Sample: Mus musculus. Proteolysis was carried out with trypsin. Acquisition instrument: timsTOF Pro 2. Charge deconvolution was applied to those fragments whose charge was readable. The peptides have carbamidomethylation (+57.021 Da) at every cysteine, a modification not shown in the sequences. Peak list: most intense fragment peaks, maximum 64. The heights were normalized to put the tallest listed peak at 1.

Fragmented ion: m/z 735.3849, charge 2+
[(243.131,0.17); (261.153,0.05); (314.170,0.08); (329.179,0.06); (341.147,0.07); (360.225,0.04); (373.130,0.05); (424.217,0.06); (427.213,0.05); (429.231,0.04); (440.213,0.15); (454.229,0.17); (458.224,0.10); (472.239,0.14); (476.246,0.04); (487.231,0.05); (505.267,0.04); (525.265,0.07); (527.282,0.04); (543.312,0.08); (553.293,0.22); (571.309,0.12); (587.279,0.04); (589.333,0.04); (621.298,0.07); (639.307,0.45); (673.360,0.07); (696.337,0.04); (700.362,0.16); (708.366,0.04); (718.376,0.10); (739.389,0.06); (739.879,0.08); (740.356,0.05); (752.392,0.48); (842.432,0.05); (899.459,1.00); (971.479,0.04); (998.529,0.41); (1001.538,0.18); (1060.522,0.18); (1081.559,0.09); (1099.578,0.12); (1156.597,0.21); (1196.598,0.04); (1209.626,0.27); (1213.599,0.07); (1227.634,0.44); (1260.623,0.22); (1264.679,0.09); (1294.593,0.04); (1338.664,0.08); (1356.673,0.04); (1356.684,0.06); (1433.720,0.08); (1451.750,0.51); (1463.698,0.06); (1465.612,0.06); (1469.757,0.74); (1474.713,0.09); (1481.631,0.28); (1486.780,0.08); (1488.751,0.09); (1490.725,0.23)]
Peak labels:
243.131  b2
261.153  y2
314.170  b3
329.179  internal INT
360.225  internal VFI
424.217  y3
454.229  b5-H2O
472.239  b5
476.246  internal FINT
525.265  y4
543.312  a6
553.293  b6-H2O
571.309  b6
621.298  y5-H2O
639.307  y5
700.362  b7-H2O
718.376  b7
752.392  y6
899.459  y7
998.529  y8
1081.559  y9-H2O
1099.578  y9
1156.597  y10
1227.634  y11
1338.664  y12-H2O
1356.684  y12
1469.757  parent
Ranking:
1. LEAGTVFINTYNK - 0.99
Theoretical neutral mass: 1468.7562 Da
Bonds covered: 11 of 12
Source protein: Mitochondrial 10-formyltetrahydrofolate dehydrogenase (Aldh1l2, Q8K009)